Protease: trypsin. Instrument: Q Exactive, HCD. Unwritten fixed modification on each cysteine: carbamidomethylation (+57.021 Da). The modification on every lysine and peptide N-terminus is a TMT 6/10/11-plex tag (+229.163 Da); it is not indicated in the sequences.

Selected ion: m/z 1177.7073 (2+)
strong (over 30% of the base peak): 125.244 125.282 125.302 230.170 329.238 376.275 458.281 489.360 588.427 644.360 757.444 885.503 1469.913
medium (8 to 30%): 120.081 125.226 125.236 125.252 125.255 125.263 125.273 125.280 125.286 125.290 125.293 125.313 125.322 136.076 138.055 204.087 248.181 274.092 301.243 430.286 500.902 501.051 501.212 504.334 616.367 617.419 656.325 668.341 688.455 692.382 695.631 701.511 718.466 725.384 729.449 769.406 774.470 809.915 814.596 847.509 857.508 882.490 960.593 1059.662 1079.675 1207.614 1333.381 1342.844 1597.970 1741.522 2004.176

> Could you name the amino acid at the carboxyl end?
Lysine, K.

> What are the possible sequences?
VEWLQPSTLEQLLVLK
Confidence: 99%

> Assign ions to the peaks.
230.170 [cleaved tag], 301.243 [a1], 329.238 [b1], 376.275 [y1], 430.286 [a2], 458.281 [b2], 489.360 [y2], 588.427 [y3], 616.367 [a3], 644.360 [b3], 656.325 [int. PSTLEQ], 701.511 [y4], 729.449 [a4], 757.444 [b4], 814.596 [y5], 857.508 [a5], 885.503 [b5], 1469.913 [y11], 1597.970 [y12]

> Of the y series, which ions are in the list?
y1, y2, y3, y4, y5, y11 and y12.